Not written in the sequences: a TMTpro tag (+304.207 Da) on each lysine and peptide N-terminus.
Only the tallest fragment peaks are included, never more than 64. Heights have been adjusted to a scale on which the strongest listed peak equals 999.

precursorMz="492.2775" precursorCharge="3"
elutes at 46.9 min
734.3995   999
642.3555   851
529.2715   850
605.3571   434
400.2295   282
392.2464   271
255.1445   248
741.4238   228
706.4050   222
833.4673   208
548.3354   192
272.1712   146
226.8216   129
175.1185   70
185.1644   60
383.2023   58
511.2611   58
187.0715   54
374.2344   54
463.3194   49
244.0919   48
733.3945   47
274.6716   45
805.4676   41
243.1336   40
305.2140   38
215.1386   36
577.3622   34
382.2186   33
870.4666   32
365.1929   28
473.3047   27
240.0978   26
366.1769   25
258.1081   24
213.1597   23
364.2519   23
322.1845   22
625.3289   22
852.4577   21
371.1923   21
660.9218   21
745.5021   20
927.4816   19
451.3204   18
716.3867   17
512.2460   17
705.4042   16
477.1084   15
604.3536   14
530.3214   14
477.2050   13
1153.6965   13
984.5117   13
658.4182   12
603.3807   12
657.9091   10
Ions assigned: 734.3995 b(5), 642.3555 y(5), 529.2715 y(4), 605.3571 b(4), 400.2295 y(3), 392.2464 b(1), 255.1445 y(2)-NH3, 741.4238 y(6), 706.4050 a(5), 833.4673 b(6), 548.3354 b(3), 272.1712 y(2), 175.1185 y(1), 185.1644 int(VI-CO), 383.2023 y(3)-NH3, 511.2611 y(4)-H2O, 187.0715 int(GE), 463.3194 a(2), 244.0919 int(GGE), 805.4676 a(6), 243.1336 int(IE), 305.2140 intact tag, 215.1386 int(IE-CO), 577.3622 a(4), 382.2186 y(3)-H2O, 870.4666 y(7), 473.3047 b(2)-H2O, 240.0978 int(EQ-H2O), 258.1081 int(EQ), 213.1597 int(VI), 364.2519 a(1), 625.3289 y(5)-NH3, 852.4577 y(7)-H2O, 371.1923 int(IEQ), 927.4816 y(8), 716.3867 b(5)-H2O, 512.2460 y(4)-NH3, 530.3214 b(3)-H2O, 984.5117 y(9)
First choice: SVGGEVIEQPR
How sure: 0.99
Other possibilities: none
Mods: only the fixed ones | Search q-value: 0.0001 | Residues the ladder does not order: none

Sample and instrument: Protease: trypsin. The mass spectrometer used for acquisition was Orbitrap Fusion Lumos.